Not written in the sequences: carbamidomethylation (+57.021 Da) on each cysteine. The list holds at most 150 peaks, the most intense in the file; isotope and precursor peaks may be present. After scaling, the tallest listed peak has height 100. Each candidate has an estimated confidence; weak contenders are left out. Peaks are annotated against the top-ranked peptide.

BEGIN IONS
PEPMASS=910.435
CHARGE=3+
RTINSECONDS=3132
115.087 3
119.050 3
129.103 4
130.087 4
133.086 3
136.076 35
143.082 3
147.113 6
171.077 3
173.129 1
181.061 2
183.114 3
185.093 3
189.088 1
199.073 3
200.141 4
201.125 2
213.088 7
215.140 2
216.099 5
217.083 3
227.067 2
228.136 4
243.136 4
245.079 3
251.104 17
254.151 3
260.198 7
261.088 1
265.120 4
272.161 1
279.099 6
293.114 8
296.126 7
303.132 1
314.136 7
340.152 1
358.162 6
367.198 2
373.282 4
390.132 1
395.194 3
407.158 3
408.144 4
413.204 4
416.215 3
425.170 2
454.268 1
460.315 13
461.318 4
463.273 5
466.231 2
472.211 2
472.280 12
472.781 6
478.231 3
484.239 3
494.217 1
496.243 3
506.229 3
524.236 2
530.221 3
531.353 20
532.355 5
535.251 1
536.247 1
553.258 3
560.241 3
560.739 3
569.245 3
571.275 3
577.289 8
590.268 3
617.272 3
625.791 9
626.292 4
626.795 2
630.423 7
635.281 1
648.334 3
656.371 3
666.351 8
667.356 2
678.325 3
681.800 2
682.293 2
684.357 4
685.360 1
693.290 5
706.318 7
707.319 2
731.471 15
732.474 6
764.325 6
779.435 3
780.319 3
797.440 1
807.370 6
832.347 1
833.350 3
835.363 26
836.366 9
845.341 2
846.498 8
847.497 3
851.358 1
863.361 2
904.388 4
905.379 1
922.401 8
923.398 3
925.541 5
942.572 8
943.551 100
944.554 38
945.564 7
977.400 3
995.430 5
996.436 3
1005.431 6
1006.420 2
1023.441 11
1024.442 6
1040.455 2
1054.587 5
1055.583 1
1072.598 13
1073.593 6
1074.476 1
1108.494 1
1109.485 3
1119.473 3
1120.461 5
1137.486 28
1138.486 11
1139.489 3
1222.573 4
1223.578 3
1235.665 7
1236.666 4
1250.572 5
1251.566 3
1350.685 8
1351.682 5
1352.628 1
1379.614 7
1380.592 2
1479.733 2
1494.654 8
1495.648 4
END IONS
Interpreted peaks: {"115.09": "a2+", "129.10": "y1-H2O+", "130.09": "y1-NH3+", "136.08": "imm Y", "143.08": "b2+", "147.11": "y1+", "171.08": "int(ST-H2O)", "173.13": "int(TV-CO)", "183.11": "int(TV-H2O)", "185.09": "int(PN[Deamidated]-CO)", "189.09": "int(ST)", "199.07": "int(ES-H2O)", "200.14": "int(NL-CO)", "201.13": "int(TV)", "213.09": "int(PN[Deamidated])", "215.14": "int(LE-CO)", "216.10": "int(TN)", "217.08": "int(ES)", "227.07": "int(ED-H2O)", "228.14": "int(NL)", "243.14": "int(LE)", "245.08": "int(ED)", "251.10": "int(YD-CO)", "254.15": "int(TVA-H2O)", "260.20": "y2+", "265.12": "int(YE-CO)", "272.16": "int(TVA)", "279.10": "int(YD)", "293.11": "int(YE)", "296.13": "int(PN[Deamidated]T-H2O)", "303.13": "int(STN)", "314.14": "int(PN[Deamidated]T)", "340.15": "int(LED-H2O)", "358.16": "int(LED)", "373.28": "y3+", "390.13": "int(EDY-H2O)", "408.14": "int(EDY)", "413.20": "int(PN[Deamidated]TV)", "416.22": "int(STNL)", "460.32": "y4+", "461.32": "y4+ M+1", "463.27": "y9-H2O++", "472.28": "y9++", "472.78": "y9++ M+1", "484.24": "int(PN[Deamidated]TVA)", "530.22": "int(DREE)", "531.35": "y5+", "532.36": "y5+ M+1", "569.25": "b10++", "571.28": "int(PN[Deamidated]TVAS)", "617.27": "b11-NH3++", "625.79": "b11++", "626.29": "b11++ M+1", "626.80": "b11++ M+2", "630.42": "y6+", "678.33": "a6+", "681.80": "b12-NH3++", "706.32": "b6+", "707.32": "b6+ M+1", "731.47": "y7+", "732.47": "y7+ M+1", "807.37": "a7+", "835.36": "b7+", "836.37": "b7+ M+1", "846.50": "y8+", "847.50": "y8+ M+1", "904.39": "b8-H2O+", "922.40": "b8+", "923.40": "b8+ M+1", "925.54": "y9-H2O+", "943.55": "y9+", "944.55": "y9+ M+1", "945.56": "y9+ M+2", "1005.43": "b9-H2O+", "1006.42": "b9-NH3+", "1023.44": "b9+", "1024.44": "b9+ M+1", "1054.59": "y10-H2O+", "1055.58": "y10-H2O+ M+1", "1072.60": "y10+", "1073.59": "y10+ M+1", "1109.49": "a10+", "1119.47": "b10-H2O+", "1120.46": "b10-NH3+", "1137.49": "b10+", "1138.49": "b10+ M+1", "1139.49": "b10+ M+2", "1222.57": "a11+", "1223.58": "a11+ M+1", "1235.67": "y11+", "1236.67": "y11+ M+1", "1250.57": "b11+", "1251.57": "b11+ M+1", "1350.69": "y12+", "1351.68": "y12+ M+1", "1379.61": "b12+", "1479.73": "y13+", "1494.65": "b13+", "1495.65": "b13+ M+1"}
Best candidate: AAYDREESTNLEDYEPN[Deamidated]TVASLLK
Confidence: confident
Modifications: deamidation on N17
Molecular formula: C117H181N29O46
Monoisotopic mass: 2728.2715 Da
Matched intensity: 84%
Backbone bonds with an ion: 19 of 23
Protein's organism: Homo sapiens
Neutral mass: 2728.283 Da
Residues whose order the peaks leave open: Y3-E6

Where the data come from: Organism(s): Homo sapiens. Digest: trypsin. Fragmentation was done with HCD.